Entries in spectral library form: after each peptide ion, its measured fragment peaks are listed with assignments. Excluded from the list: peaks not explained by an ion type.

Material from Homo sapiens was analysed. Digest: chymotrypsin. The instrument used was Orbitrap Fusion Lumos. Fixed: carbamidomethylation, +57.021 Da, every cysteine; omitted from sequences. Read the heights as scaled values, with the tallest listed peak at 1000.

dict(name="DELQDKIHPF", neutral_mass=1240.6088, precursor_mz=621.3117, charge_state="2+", ms2=[(101.071, 31, "immonium Q"), (110.072, 48, "immonium H"), (120.081, 25, "immonium F"), (166.086, 19, "y1"), (217.083, 141, "a2"), (235.120, 25, "internal HP"), (242.150, 47, "internal LQ"), (245.077, 361, "b2"), (251.150, 33, "internal IH"), (263.140, 1000, "y2"), (357.176, 34, "internal LQD"), (358.161, 81, "b3"), (379.248, 35, "internal KIH"), (382.188, 49, "y3-H2O"), (400.199, 81, "y3"), (433.729, 28, "y7-H2O++"), (434.225, 42, "y7-NH3++"), (442.737, 24, "y7++"), (486.215, 22, "b4"), (490.249, 48, "b8++"), (494.273, 82, "internal DKIH"), (499.278, 136, "y8++"), (513.281, 24, "y4"), (554.791, 26, "y9-H2O++"), (563.795, 36, "y9++"), (601.247, 36, "b5"), (612.310, 17, "p-H2O++"), (612.800, 52, "p-NH3++"), (641.380, 61, "y5"), (711.342, 16, "b6-H2O"), (729.341, 37, "b6"), (756.405, 146, "y6"), (824.417, 127, "b7-H2O"), (842.425, 139, "b7"), (866.443, 41, "y7-H2O"), (867.437, 81, "y7-NH3"), (884.466, 107, "y7"), (951.492, 162, "a8"), (961.468, 26, "b8-H2O"), (962.465, 34, "b8-NH3"), (979.487, 354, "b8"), (997.551, 62, "y8")])
Match confidence: confident, 99%

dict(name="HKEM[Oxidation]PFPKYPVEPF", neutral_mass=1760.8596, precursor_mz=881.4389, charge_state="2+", ms2=[(110.072, 234, "immonium H"), (120.081, 46, "immonium F"), (136.076, 39, "immonium Y"), (166.087, 238, "y1"), (169.134, 143, "internal PV-CO"), (197.129, 124, "internal PV"), (226.156, 132, "internal PK"), (248.151, 84, "b2-H2O"), (263.140, 1000, "y2"), (266.162, 215, "b2"), (326.171, 225, "internal PVE"), (374.172, 70, "y3-H2O"), (377.193, 91, "b3-H2O"), (389.220, 33, "internal PKY"), (392.183, 79, "y3"), (395.208, 86, "b3"), (478.242, 43, "b4-CH4SO"), (489.237, 77, "internal YPVE"), (542.239, 118, "b4"), (578.787, 33, "b9-H2O++"), (587.791, 69, "b9++"), (588.302, 170, "y5"), (633.340, 78, "internal PFPKY"), (636.321, 38, "b10++"), (685.855, 35, "b11++"), (714.385, 128, "internal PKYPVE"), (722.367, 91, "b6-CH4SO"), (741.867, 33, "b12-NH3++"), (750.373, 129, "b12++"), (750.874, 155, "b12++ 13C"), (786.362, 158, "b6"), (849.444, 106, "p-CH4SO++"), (947.508, 35, "b8-CH4SO"), (958.511, 60, "y8-H2O"), (976.520, 76, "y8"), (1011.504, 45, "b8"), (1110.574, 110, "b9-CH4SO"), (1156.567, 79, "b9-H2O"), (1174.574, 83, "b9"), (1220.648, 50, "y10"), (1370.703, 51, "b11"), (1432.724, 38, "y12-CH4SO"), (1435.748, 185, "b12-CH4SO"), (1496.707, 52, "y12"), (1499.744, 147, "b12")])
Match confidence: confident, 99%

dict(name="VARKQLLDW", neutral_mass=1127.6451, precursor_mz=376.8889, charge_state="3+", ms2=[(143.118, 109, "a2"), (159.092, 1000, "immonium W"), (187.087, 58, "y1-H2O"), (205.098, 237, "y1"), (283.183, 109, "b5-H2O++"), (292.189, 162, "b5++"), (320.125, 86, "y2"), (327.214, 77, "b3"), (348.731, 132, "b6++"), (356.241, 64, "internal ARK"), (405.270, 62, "b7++"), (455.311, 119, "b4"), (462.786, 76, "b8++"), (484.301, 69, "internal ARKQ"), (583.368, 212, "b5"), (668.459, 139, "a6"), (696.453, 196, "b6")])
Match confidence: confident, 99%